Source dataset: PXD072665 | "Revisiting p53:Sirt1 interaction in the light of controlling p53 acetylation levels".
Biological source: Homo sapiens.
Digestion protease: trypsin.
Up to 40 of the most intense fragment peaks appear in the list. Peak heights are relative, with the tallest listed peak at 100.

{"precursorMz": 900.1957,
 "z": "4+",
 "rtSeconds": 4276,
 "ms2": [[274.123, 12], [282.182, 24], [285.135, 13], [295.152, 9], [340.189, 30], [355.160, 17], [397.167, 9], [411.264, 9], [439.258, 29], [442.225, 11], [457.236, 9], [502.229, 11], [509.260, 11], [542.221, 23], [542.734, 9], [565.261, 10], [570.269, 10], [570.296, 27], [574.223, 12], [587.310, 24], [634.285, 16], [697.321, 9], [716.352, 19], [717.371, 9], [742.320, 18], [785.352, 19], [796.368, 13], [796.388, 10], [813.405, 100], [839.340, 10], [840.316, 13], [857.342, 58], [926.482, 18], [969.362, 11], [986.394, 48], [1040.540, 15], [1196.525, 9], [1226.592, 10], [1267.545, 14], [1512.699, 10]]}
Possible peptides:
1. C(cam)PRC(cam)PADEPLAIMKPEIVFFGENLPEQFHR	90%
Modifications: carbamidomethylation on C1 and carbamidomethylation on C4; Theoretical neutral mass: 3596.7367 Da; Precursor mass error: +4.7 ppm; Bond coverage: 13 of 29; Source protein: NAD-dependent protein deacetylase sirtuin-1 (SIRT1, Q96EB6); Protein positions: 395-424; Precursor neutral mass: 3596.754 Da
Interpreted peaks: 587.310: y4, 716.352: y5, 813.405: y6, 926.482: y7, 1040.540: y8, 1226.592: y10, 574.223: b4, 742.320: b6, 857.342: b7, 986.394: b8, 542.221: b9 2+, 1196.525: b10, 1267.545: b11, 634.285: b11 2+, 295.152: y2-NH3, 442.225: y3-NH3, 570.269: y4-NH3, 796.368: y6-NH3, 397.167: b3-NH3, 839.340: b7-H2O, 840.316: b7-NH3, 969.362: b8-NH3, 282.182: PLA internal, 285.135: FH internal, 340.189: EPL internal, 355.160: PEQ internal, 439.258: PEIV internal, 502.229: PEQF internal